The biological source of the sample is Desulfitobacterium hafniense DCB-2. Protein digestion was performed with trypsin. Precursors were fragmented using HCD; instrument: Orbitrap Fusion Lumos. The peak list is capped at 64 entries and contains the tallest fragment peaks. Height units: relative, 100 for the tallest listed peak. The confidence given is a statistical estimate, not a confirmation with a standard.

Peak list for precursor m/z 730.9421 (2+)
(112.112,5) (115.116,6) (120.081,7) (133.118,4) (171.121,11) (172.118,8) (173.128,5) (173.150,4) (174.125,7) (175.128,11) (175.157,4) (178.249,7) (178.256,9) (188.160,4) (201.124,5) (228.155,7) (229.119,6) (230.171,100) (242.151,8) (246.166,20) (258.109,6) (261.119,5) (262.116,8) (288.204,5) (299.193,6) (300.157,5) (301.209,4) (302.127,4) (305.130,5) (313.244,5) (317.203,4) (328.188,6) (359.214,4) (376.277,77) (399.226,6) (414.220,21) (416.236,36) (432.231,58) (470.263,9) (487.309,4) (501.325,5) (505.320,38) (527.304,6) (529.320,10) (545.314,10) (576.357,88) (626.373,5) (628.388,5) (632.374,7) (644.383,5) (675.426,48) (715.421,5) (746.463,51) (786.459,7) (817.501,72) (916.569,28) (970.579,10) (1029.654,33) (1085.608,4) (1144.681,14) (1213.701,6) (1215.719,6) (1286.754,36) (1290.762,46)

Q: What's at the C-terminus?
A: Residue: lysine (K).

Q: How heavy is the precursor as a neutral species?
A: 1459.870 Da, which is the difference m/z − 1.00728 multiplied by 2.

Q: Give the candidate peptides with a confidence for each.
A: [TMT6plex]-ADLSVAVAEK[TMT6plex] (confident, 99%)

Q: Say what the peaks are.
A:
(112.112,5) [?] (115.116,6) [?] (120.081,7) [?] (133.118,4) [?] (171.121,11) [?] (172.118,8) [?] (173.128,5) [?] (173.150,4) [?] (174.125,7) [?] (175.128,11) [?] (175.157,4) [?] (178.249,7) [?] (178.256,9) [?] (188.160,4) [?] (201.124,5) [?] (228.155,7) [?] (229.119,6) [?] (230.171,100) [whole tag] (242.151,8) [internal-AVA] (246.166,20) [?] (258.109,6) [?] (261.119,5) [?] (262.116,8) [?] (288.204,5) [?] (299.193,6) [?] (300.157,5) [internal-VAE] (301.209,4) [b1+] (302.127,4) [?] (305.130,5) [?] (313.244,5) [?] (317.203,4) [?] (328.188,6) [?] (359.214,4) [?] (376.277,77) [y1+] (399.226,6) [?] (414.220,21) [?] (416.236,36) [b2+] (432.231,58) [?] (470.263,9) [?] (487.309,4) [y2-H2O+] (501.325,5) [a3+] (505.320,38) [y2+] (527.304,6) [?] (529.320,10) [b3+] (545.314,10) [?] (576.357,88) [y3+] (626.373,5) [?] (628.388,5) [?] (632.374,7) [?] (644.383,5) [?] (675.426,48) [y4+] (715.421,5) [b5+] (746.463,51) [y5+] (786.459,7) [b6+] (817.501,72) [?] (916.569,28) [?] (970.579,10) [?] (1029.654,33) [?] (1085.608,4) [b9+] (1144.681,14) [?] (1213.701,6) [?] (1215.719,6) [?] (1286.754,36) [?] (1290.762,46) [?]

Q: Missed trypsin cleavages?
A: No site was missed.

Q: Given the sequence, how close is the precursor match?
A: Expected m/z 730.9399; deviation +3.0 ppm.

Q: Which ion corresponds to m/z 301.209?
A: The peak at m/z 301.209 belongs to b1+, i.e. the first residue (A), charge 1+.